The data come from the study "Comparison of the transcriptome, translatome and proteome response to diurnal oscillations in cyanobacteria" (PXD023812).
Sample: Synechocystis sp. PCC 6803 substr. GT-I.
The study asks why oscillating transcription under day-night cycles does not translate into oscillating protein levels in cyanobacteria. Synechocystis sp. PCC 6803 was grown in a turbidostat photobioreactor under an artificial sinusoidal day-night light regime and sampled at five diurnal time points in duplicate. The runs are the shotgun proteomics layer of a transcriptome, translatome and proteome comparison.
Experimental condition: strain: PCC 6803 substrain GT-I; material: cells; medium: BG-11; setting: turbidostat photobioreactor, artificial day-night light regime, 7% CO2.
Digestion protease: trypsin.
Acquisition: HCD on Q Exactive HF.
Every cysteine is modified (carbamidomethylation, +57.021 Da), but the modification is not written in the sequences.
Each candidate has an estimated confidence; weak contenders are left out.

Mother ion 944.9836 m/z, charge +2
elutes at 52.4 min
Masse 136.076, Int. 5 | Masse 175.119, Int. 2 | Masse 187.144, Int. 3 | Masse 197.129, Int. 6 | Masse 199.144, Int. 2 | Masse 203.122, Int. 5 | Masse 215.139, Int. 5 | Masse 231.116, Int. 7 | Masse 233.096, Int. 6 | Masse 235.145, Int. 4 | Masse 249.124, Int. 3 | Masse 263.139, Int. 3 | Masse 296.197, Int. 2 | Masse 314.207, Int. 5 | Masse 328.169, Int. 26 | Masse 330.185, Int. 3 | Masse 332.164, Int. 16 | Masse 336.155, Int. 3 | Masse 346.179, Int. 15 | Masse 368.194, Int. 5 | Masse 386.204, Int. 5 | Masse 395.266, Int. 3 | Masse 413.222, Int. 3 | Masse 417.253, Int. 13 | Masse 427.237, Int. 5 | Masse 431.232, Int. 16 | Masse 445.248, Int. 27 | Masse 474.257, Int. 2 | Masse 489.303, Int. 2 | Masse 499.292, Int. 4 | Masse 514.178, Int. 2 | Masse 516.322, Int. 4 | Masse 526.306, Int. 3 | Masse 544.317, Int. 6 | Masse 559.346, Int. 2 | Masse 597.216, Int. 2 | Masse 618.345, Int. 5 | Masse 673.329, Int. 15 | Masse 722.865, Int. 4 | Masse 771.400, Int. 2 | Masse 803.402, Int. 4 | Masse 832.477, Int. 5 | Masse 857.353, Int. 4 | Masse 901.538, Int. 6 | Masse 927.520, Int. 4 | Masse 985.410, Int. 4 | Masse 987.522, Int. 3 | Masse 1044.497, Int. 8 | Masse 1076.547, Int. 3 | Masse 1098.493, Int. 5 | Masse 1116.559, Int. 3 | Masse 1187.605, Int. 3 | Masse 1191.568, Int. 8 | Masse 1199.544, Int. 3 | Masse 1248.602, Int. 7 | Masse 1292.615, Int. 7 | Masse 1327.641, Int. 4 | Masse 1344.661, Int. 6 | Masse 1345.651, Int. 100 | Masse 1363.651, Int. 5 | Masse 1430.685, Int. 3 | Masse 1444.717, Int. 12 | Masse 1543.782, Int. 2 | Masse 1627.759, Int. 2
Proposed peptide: ITMVVPGDEN[+0.9840]TIEQLTK
Conf.: very strong
Mods: deamidation on N10; Formula: C81H137N19O30S; Calculated mass: 1887.9499 Da; Mass error: +1.4 ppm; Intensity explained: 74%; Backbone bonds with an ion: 11 of 16; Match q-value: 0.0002; Observed mass: 1887.953 Da
Matched peaks:
- 1345.651: y12
- 445.248: b4
- 328.169: b3-18
- 332.164: internal-TMV
- 431.232: internal-TMVV
- 346.179: b3
- 673.329: y12^2
- 417.253: a4
- 1444.717: y13
- 1191.568: y10
- 231.116: internal-MV
- 1248.602: y11
- 233.096: internal-TM
- 544.317: b5
- 197.129: b2-18
- 215.139: b2
- 618.345: y5
- 427.237: b4-18
- 203.122: internal-MV-28
- 832.477: y7
- 722.865: y13^2
- 516.322: a5
- 1327.641: y12-18
- 526.306: b5-18
- 1076.547: y9
- 330.185: internal-MVV
- 187.144: a2
- 514.178: internal-PGDEN[+0.9840]
- 296.197: internal-VVP
- 1543.782: y14
- 474.257: y8^2
- 489.303: y4
- 199.144: internal-VV